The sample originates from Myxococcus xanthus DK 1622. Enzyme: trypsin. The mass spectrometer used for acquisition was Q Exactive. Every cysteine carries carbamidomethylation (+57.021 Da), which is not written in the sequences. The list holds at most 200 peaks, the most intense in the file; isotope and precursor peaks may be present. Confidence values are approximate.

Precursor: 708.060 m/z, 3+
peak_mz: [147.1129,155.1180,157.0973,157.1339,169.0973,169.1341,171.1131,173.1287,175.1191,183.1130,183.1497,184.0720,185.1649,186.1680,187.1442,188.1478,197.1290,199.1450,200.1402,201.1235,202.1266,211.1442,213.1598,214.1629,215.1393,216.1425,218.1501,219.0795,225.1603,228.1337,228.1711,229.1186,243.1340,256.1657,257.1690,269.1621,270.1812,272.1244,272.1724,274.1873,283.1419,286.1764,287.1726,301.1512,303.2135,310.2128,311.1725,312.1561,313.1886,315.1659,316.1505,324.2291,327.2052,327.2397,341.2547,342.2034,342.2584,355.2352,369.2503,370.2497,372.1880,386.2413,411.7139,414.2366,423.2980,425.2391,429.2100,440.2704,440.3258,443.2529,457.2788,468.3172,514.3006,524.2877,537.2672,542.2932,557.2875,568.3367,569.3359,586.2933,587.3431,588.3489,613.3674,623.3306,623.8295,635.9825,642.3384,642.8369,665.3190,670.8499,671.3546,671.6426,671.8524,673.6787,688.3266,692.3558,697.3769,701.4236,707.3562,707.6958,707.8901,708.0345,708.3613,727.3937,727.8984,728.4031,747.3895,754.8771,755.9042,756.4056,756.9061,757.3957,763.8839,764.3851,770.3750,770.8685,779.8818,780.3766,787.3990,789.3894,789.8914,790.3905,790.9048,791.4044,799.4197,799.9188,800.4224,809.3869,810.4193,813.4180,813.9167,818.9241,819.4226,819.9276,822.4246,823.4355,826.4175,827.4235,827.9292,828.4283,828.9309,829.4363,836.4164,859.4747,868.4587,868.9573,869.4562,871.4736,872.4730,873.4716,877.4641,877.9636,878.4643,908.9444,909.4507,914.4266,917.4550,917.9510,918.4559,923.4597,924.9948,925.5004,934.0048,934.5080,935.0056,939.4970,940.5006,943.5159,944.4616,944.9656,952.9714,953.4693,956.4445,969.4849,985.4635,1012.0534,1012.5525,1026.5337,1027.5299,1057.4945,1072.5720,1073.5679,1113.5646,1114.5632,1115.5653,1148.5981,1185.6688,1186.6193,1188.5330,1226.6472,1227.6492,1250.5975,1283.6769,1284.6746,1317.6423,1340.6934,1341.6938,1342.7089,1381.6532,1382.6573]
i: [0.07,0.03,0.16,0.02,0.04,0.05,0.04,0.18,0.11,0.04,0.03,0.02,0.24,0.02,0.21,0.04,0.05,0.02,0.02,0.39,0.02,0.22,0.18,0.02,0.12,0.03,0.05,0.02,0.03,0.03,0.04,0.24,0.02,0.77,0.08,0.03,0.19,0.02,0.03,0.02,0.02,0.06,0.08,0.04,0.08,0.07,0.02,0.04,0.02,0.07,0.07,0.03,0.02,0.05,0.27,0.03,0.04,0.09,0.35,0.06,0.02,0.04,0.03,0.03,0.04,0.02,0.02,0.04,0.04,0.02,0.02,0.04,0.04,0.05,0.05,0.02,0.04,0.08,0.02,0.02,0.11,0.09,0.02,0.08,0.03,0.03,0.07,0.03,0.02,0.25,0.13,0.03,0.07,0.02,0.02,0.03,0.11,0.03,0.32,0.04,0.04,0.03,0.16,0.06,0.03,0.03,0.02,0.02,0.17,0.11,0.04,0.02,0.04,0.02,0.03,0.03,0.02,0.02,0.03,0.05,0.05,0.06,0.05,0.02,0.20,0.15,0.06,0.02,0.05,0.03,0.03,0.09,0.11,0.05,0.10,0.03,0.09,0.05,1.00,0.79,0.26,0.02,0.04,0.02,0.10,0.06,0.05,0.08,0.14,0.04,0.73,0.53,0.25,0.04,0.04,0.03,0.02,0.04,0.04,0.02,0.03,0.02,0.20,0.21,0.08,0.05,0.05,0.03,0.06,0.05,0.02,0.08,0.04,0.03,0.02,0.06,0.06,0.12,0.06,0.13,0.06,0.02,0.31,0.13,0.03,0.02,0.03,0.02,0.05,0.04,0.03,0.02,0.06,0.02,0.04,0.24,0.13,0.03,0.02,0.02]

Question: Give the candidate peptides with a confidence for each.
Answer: VGVIVGSGIGGISSLEEQHRK [high, 99%]

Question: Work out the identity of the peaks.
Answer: 147.1129 y1+, 157.0973 b2+, 171.1131 internal GI, 173.1287 internal IS-CO, 183.1130 internal IS-H2O, 185.1649 internal VI-CO, 186.1680 internal VI-CO M+1, 201.1235 internal IS, 202.1266 internal IS M+1, 213.1598 internal VI, 214.1629 internal VI M+1, 215.1393 internal LE-CO, 216.1425 internal LE-CO M+1, 228.1337 internal GIG, 228.1711 a3+, 243.1340 internal LE, 256.1657 b3+, 257.1690 b3+ M+1, 270.1812 internal GVI, 301.1512 internal VGSG, 303.2135 y2+, 315.1659 internal GSGI, 341.2547 a4+, 342.2584 a4+ M+1, 369.2503 b4+, 370.2497 b4+ M+1, 440.2704 y3+, 440.3258 a5+, 468.3172 b5+, 557.2875 y9++, 568.3367 y4+, 569.3359 y4+ M+1, 642.3384 y11++, 642.8369 y11++ M+1, 670.8499 y12++, 671.3546 y12++ M+1, 671.8524 y12++ M+2, 697.3769 y5+, 727.3937 y13++, 727.8984 y13++ M+1, 728.4031 y13++ M+2, 747.3895 y14-NH3++, 755.9042 y14++, 756.4056 y14++ M+1, 756.9061 y14++ M+2, 790.9048 y15-NH3++, 791.4044 y15-NH3++ M+1, 799.4197 y15++, 799.9188 y15++ M+1, 800.4224 y15++ M+2, 809.3869 y6-NH3+, 818.9241 y16-H2O++, 819.4226 y16-NH3++, 819.9276 y16-NH3++ M+1, 826.4175 y6+, 827.4235 y6+ M+1, 827.9292 y16++, 828.4283 y16++ M+1, 828.9309 y16++ M+2, 829.4363 y16++ M+3, 868.4587 y17-H2O++, 868.9573 y17-H2O++ M+1, 869.4562 y17-H2O++ M+2, 877.4641 y17++, 877.9636 y17++ M+1, 878.4643 y17++ M+2, 924.9948 y18-H2O++, 925.5004 y18-H2O++ M+1, 934.0048 y18++, 934.5080 y18++ M+1, 935.0056 y18++ M+2, 939.4970 y7+, 940.5006 y7+ M+1, 1012.0534 y20++, 1012.5525 y20++ M+1, 1026.5337 y8+, 1027.5299 y8+ M+1, 1113.5646 y9+, 1114.5632 y9+ M+1, 1115.5653 y9+ M+2, 1226.6472 y10+, 1227.6492 y10+ M+1, 1283.6769 y11+, 1284.6746 y11+ M+1, 1340.6934 y12+, 1341.6938 y12+ M+1, 1342.7089 y12+ M+2
Another precursor seems to contribute: DLMTQYQGDFAK [z=2] - 218.1501 y2+, 229.1186 b2+, 537.2672 y5+, 956.4445 y8+, 1057.4945 y9+, 1188.5330 y10+